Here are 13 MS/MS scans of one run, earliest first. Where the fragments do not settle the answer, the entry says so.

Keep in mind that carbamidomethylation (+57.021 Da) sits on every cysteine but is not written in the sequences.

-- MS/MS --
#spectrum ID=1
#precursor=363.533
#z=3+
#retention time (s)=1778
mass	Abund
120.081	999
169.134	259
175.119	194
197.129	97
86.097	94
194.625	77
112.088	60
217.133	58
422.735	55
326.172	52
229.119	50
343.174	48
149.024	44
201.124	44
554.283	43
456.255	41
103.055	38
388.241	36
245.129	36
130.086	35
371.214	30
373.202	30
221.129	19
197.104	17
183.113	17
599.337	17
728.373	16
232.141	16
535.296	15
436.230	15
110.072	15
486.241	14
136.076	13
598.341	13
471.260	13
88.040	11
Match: FPVEIDGRR (confidence 99%)
Cleavages seen: 5 of 8 | Order not shown by the fragments: E4-D6, G7-R8
Assigned peaks:
120.081	immonium F
169.134	PV-CO internal
175.119	y1
197.129	PV internal
86.097	immonium L/I
194.625	y3++
112.088	immonium R-NH3
217.133	a2
422.735	y7++
326.172	PVE internal
229.119	VE internal
201.124	VE-CO internal
554.283	PVEID internal
388.241	y3
245.129	b2
371.214	y3-NH3
373.202	y6++
728.373	y6-NH3
486.241	y4-NH3
598.341	y5-H2O
471.260	y8++
88.040	immonium D

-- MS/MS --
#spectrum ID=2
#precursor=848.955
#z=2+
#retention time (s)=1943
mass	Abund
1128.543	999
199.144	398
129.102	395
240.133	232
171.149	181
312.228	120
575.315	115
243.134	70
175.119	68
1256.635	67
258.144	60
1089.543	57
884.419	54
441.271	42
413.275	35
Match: VVIEKPFGHDLESAR (confidence 99%)
Cleavages seen: 7 of 14 | Order not shown by the fragments: P6-F7, G8-D10, L11-A14
Assigned peaks:
1128.543	y10
199.144	b2
240.133	EK-H2O internal
171.149	a2
312.228	b3
575.315	y5
243.134	IE internal
175.119	y1
1256.635	y11
258.144	EK internal
884.419	y8
441.271	b4
413.275	a4

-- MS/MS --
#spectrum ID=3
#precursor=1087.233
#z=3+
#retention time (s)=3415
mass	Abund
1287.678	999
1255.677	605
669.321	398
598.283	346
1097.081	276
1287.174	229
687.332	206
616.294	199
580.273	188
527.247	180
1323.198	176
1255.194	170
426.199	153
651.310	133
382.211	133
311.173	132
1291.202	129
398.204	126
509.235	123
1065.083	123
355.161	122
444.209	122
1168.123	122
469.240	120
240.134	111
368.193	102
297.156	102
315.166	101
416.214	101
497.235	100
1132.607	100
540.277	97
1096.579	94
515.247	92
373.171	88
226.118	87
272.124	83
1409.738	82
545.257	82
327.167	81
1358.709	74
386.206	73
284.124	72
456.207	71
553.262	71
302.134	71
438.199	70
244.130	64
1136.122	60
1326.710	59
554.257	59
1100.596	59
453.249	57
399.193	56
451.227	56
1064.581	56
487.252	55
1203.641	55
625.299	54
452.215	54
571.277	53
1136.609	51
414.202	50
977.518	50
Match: AAETATAAPAAAAPAAPAPLEVSPLRGTTQPM(+15.99)SR (confidence 60%); else another sequence or form (confidence 40%)
Assigned peaks:
669.321	b8-H2O
598.283	b7-H2O
1287.174	y26++
687.332	b8
616.294	b7
527.247	b6-H2O
426.199	b5-H2O
382.211	PAAAA internal
311.173	AAPA internal
1065.083	y21-CH4SO++ isotope
355.161	b4-H2O
444.209	b5
240.134	AAP internal
315.166	ATAA internal
416.214	a5
1096.579	y21++
373.171	b4
272.124	b3
545.257	b6
327.167	TQP internal
284.124	AET-H2O internal
302.134	AET internal
244.130	a3
1064.581	y21-CH4SO++
1203.641	b27-H2O++

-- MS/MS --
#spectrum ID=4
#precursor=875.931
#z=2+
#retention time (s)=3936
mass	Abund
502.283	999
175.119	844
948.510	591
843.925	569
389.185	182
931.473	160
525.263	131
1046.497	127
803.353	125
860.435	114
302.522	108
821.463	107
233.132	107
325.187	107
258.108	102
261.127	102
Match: M(+15.99)LQEAVDALFDNGRR (confidence 90%)
Cleavages seen: 5 of 14 | Order not shown by the fragments: M1-L2, E4-D7, A8-D11, N12-R14
Assigned peaks:
502.283	y4
175.119	y1
948.510	y8
389.185	b3
931.473	y8-NH3
525.263	b5-CH4SO
1046.497	y9-NH3
803.353	b7
860.435	y7-NH3
233.132	a2
325.187	b3-CH4SO
258.108	QE internal
261.127	b2

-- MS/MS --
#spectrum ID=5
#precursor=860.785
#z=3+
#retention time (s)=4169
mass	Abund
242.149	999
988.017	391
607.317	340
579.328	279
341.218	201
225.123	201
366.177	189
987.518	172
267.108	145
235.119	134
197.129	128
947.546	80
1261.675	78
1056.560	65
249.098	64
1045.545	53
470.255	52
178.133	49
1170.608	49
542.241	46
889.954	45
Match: LQVEHPVSEEVTGIDLVREQFR (confidence 45%); else LQVEHPVSEEVTGLDLVREQFR (confidence 15%); else another sequence or form (confidence 40%)
These differ only by I and L, which have the same mass.
Assigned peaks (first sequence):
242.149	b2
988.017	y17++ isotope
607.317	b5
579.328	y9-H2O++
341.218	b3
225.123	b2-NH3
366.177	VEH internal
987.518	y17++
267.108	EH internal
235.119	HP internal
197.129	PV internal
947.546	y7
249.098	EH-H2O internal
1045.545	y8-NH3
470.255	b4
542.241	PVSEE internal

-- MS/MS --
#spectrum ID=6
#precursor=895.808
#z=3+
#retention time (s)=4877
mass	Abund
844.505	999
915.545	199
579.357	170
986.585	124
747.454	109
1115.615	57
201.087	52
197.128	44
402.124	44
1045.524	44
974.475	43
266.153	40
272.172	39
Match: LTGSTPVITSEEAAAAAEAAPPAPPLPR (confidence 85%); else another sequence or form (confidence 15%)
Cleavages seen: 7 of 27 | Order not shown by the fragments: L1-A17, P22-A23, P24-L26, P27-R28
Assigned peaks:
844.505	y8
915.545	y9
579.357	y5
986.585	y10
747.454	y7
1115.615	y11
201.087	EA internal
197.128	b2-H2O
272.172	y2

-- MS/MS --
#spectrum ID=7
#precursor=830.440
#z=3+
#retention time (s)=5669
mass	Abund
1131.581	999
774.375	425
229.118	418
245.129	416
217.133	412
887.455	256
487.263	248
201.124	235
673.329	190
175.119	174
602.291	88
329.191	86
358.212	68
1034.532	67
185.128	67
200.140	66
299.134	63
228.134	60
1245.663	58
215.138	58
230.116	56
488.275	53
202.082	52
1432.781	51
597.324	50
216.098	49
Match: VELSSVSQTQVSLPFITADASGPR (confidence 90%)
Cleavages seen: 10 of 23 | Order not shown by the fragments: V1-E2, L3-L13, A20-S21, G22-P23
Assigned peaks:
1131.581	y11
774.375	y8
229.118	b2
245.129	PF internal
217.133	PF-CO internal
887.455	y9
487.263	y5
201.124	a2
673.329	y7
175.119	y1
602.291	y6
329.191	y3
358.212	LPF internal
1034.532	y10
200.140	QV-CO internal
228.134	QV internal
215.138	IT internal
230.116	QT internal
597.324	b6-H2O
216.098	SQ internal

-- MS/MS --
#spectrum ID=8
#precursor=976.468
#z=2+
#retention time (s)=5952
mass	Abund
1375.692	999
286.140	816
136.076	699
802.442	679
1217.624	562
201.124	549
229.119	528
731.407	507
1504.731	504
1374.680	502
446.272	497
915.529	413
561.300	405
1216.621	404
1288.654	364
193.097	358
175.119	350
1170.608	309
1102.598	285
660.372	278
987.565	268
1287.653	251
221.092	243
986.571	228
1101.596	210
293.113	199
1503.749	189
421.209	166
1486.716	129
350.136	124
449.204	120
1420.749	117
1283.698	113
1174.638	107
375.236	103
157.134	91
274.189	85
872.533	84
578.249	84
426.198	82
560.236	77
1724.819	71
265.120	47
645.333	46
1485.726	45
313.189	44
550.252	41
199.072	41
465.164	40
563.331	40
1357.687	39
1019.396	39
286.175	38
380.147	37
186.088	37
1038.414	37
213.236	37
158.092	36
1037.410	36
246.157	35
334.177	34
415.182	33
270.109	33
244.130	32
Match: DLGYESADDALAAVDATVR (confidence 99%)
Cleavages seen: 17 of 18 | Order not shown by the fragments: D1-L2
Assigned peaks:
286.140	b3
136.076	immonium Y
802.442	y8
1217.624	y12 isotope
201.124	a2
229.119	b2
731.407	y7
1374.680	y14
446.272	y4
915.529	y9
561.300	y5
1216.621	y12
1288.654	y13 isotope
193.097	GY-CO internal
175.119	y1
1102.598	y11 isotope
660.372	y6
1287.653	y13
221.092	GY internal
986.571	y10
1101.596	y11
293.113	YE internal
1503.749	y15
421.209	a4
1486.716	y15-NH3
350.136	GYE internal
449.204	b4
375.236	y3
274.189	y2
578.249	b5
560.236	b5-H2O
265.120	YE-CO internal
1485.726	y15-H2O
550.252	a5
1019.396	b10-H2O
380.147	YES internal
1038.414	b10 isotope
158.092	y1-NH3
1037.410	b10
334.177	LGY internal
415.182	DDAL internal

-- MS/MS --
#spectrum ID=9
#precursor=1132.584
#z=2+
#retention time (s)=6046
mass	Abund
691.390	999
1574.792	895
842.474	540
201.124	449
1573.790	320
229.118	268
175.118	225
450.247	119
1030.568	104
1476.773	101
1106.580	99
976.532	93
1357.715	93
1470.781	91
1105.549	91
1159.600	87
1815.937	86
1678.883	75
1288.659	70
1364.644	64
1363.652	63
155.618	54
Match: YNQLLRIEEELGDAAVFAGR (confidence 90%)
Cleavages seen: 7 of 19 | Order not shown by the fragments: Y1-I7, L11-D13, A14-V16, F17-G19
Assigned peaks:
691.390	y7
1573.790	b13
175.118	y1
450.247	y4
1030.568	b8
976.532	y10
1159.600	b9
1288.659	b10
1364.644	y13 isotope
1363.652	y13

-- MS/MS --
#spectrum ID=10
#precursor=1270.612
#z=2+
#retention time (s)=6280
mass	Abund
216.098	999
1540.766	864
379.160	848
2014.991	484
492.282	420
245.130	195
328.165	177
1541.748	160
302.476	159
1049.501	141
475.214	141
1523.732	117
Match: TNYFPFTEPSAELDLWHPTFK (confidence 90%)
Cleavages seen: 5 of 20 | Order not shown by the fragments: T1-N2, P5-E8, P9-H17, P18-K21
Assigned peaks:
216.098	b2
1540.766	y13
379.160	b3
2014.991	y17
492.282	y4
245.130	FP internal

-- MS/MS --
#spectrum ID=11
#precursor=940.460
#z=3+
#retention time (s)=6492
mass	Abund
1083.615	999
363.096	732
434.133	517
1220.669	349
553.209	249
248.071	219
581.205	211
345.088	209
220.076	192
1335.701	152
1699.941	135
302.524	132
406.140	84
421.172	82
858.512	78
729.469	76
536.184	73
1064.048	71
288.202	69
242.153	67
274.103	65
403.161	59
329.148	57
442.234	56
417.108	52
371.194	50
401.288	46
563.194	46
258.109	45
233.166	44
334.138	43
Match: CSDAFIQEAVSYLDHPQEGATVILR (confidence 90%)
Cleavages seen: 11 of 24 | Order not shown by the fragments: C1-S2, I6-L13, P16-Q17, G19-V22, L24-R25
Assigned peaks:
1083.615	y10
363.096	b3
434.133	b4
1220.669	y11
553.209	a5
248.071	b2
581.205	b5
345.088	b3-H2O
220.076	a2
1335.701	y12
406.140	a4
421.172	SDAF internal
858.512	y8
729.469	y7
288.202	y2
274.103	SDA internal
329.148	QEA internal
371.194	IQE internal
401.288	y3
563.194	b5-H2O
258.109	QE internal
334.138	DAF internal

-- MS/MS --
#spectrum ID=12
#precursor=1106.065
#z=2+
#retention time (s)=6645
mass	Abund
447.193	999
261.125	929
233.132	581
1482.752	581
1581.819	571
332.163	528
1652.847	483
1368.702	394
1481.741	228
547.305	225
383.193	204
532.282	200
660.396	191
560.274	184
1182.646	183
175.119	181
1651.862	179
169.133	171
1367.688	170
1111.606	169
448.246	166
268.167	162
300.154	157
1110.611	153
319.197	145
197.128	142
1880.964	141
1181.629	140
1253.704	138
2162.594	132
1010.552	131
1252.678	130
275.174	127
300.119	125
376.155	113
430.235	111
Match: M(+15.99)LADLAVNDAATFTTLVETAK (confidence 99%)
Cleavages seen: 13 of 20 | Order not shown by the fragments: M1-L2, A6-V7, T12-T15, T19-K21
Assigned peaks:
447.193	b4
261.125	b2
233.132	a2
332.163	b3
1481.741	y14
547.305	y5
383.193	b4-CH4SO
532.282	a5
660.396	y6
560.274	b5
1651.862	y16
1367.688	y13
1111.606	y10 isotope
448.246	y4
268.167	b3-CH4SO
300.154	LAD internal
1110.611	y10
319.197	y3
197.128	b2-CH4SO
1181.629	y11
1252.678	y12
430.235	y4-H2O

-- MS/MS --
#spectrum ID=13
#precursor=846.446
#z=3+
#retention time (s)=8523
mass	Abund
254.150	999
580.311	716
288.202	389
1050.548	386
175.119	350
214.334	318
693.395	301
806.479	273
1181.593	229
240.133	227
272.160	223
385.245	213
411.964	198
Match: ATVLIETLPAAFEMDEILYELR (confidence 90%)
Cleavages seen: 9 of 21 | Order not shown by the fragments: A1-V3, I5-E13, D15-E16, Y19-E20
Assigned peaks:
254.150	b3-H2O
580.311	y4
288.202	y2
1050.548	y8
175.119	y1
693.395	y5
806.479	y6
1181.593	y9
240.133	PAA internal
272.160	b3
385.245	b4

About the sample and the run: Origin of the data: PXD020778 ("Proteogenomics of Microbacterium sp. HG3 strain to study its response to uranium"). Taxonomy: Microbacterium sp. Experimental condition: strain: HG3. Cleaved with trypsin. The instrument in this experiment was Q Exactive HF.